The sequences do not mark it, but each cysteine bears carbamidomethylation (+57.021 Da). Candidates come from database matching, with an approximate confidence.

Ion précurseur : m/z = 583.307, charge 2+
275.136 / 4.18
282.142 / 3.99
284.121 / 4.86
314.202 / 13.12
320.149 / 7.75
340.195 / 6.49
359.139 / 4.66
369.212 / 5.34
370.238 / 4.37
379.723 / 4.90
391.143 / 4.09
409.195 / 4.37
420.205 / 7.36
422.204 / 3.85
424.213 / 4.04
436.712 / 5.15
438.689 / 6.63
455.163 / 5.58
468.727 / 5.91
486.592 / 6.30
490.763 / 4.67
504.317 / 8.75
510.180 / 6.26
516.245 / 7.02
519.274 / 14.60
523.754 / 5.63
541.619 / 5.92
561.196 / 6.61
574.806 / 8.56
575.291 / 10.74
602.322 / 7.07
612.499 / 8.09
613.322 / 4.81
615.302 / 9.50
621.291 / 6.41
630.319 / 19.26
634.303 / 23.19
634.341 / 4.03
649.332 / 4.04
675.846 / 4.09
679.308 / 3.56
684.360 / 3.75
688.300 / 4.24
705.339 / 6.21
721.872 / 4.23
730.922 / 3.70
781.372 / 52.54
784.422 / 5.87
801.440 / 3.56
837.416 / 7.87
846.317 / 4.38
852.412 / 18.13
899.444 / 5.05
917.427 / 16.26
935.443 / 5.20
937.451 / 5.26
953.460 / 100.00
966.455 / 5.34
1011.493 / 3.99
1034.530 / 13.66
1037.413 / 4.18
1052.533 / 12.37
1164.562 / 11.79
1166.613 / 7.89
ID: LVTAFDVGSEK
Match confidence: 99%
Modified residues: none | Elemental formula: C52H84N12O18 | Intensity explained: 46% | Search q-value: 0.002 | Protein match: Collagen alpha-1(XIV) chain (COL14A1, Q05707) | Position in protein: 184-194 | Taxon: Homo sapiens | Neutral mass: 1164.599 Da | Cleavage: one end was not made by the enzyme | Order not fixed by the main ion series: G8-K11
Ion assignments:
314.202  b3
420.205  y4
468.727  y9-NH3++
519.274  y5
574.806  p-NH3++
634.303  y6
781.372  y7
852.412  y8
935.443  y9-H2O
953.460  y9
1034.530  y10-H2O
1052.533  y10

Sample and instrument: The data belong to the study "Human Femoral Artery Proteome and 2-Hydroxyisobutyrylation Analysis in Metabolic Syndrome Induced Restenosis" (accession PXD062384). The sample derives from Homo sapiens. The digesting enzyme was trypsin. Data were collected on timsTOF Pro. The peak lists were processed by MaxQuant, which moves fragments of known charge to their 1+ m/z.